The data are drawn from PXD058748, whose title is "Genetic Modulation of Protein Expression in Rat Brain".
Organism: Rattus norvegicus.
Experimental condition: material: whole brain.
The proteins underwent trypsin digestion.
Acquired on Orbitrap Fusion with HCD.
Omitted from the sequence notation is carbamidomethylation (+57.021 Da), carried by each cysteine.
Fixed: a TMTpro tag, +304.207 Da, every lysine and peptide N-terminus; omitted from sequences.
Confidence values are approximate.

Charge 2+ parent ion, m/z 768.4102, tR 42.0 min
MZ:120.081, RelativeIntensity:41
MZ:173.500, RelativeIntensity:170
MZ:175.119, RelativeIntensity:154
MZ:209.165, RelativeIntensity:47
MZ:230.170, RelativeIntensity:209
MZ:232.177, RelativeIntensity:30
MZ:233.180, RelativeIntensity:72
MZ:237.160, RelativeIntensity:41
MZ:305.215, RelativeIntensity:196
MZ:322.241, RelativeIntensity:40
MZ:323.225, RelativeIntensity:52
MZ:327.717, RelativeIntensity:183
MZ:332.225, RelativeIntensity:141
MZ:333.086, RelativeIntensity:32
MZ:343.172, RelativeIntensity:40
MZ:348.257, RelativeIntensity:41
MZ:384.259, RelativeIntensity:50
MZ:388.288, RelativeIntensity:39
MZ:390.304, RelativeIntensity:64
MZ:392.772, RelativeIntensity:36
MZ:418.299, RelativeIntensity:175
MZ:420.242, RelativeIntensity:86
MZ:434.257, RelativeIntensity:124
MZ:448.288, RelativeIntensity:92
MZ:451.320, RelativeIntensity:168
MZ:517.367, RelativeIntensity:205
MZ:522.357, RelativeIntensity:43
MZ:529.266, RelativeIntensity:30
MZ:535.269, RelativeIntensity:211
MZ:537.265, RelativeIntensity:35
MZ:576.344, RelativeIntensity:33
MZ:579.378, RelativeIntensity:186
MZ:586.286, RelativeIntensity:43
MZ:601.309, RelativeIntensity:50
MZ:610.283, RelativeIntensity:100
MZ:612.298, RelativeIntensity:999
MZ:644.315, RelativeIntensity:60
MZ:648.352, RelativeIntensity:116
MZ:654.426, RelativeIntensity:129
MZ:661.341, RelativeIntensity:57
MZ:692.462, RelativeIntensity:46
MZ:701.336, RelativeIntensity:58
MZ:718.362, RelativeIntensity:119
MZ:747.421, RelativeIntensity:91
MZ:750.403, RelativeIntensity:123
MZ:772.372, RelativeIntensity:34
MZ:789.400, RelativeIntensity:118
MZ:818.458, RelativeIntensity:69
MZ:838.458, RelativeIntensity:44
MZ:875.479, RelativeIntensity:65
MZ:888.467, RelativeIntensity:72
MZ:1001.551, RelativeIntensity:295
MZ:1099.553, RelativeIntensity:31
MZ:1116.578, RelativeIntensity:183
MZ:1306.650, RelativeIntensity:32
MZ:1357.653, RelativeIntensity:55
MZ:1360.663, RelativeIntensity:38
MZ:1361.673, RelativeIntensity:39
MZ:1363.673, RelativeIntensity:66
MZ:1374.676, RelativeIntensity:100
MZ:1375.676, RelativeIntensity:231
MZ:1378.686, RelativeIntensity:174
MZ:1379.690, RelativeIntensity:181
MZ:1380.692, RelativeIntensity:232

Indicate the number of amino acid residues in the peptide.
The peptide has 13 residues.

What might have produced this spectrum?
DDLVAGPGFGGAR
ID confidence: 99%
Lower-ranked matches: none

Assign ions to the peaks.
| m/z | ion |
|---|---|
| 120.08 | immonium F |
| 175.12 | y1 |
| 305.22 | intact tag |
| 343.17 | y4-17 |
| 420.24 | b1 |
| 535.27 | b2 |
| 644.32 | y7-17 |
| 648.35 | b3 |
| 661.34 | y7 |
| 701.34 | y8-17 |
| 718.36 | y8 |
| 747.42 | b4 |
| 772.37 | y9-17 |
| 789.40 | y9 |
| 818.46 | b5 |
| 875.48 | b6 |
| 888.47 | y10 |
| 1001.55 | y11 |
| 1099.55 | y12-17 |
| 1116.58 | y12 |

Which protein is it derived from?
Palmitoyltransferase (Zdhhc8, A0ABK0LHP6), residues 605 to 617.

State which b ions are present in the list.
b1, b2, b3, b4, b5 and b6.

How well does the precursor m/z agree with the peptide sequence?
The computed m/z is 768.4105; the error is therefore -0.4 ppm.